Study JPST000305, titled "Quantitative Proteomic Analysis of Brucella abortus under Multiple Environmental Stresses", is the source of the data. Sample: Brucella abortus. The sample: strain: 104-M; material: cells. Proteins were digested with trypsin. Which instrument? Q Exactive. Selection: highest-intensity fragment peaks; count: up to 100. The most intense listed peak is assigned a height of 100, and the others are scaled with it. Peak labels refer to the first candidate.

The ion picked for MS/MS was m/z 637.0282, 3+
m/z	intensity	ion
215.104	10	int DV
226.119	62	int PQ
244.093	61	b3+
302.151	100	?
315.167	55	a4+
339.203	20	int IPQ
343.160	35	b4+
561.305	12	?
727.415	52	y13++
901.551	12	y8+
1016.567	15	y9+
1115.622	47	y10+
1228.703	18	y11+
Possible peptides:
* AGDVIPQIVDVVLEEGKK, 0.90
Modifications: none
Elemental formula: C85H145N21O28
Calculated mass: 1908.0568 Da
Mass error: +3.1 ppm
Intensity explained: 77%
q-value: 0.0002
Species: Brucella abortus
Observed mass: 1908.063 Da
Order not shown by the fragments: A1-D3, P6-Q7, V11-K18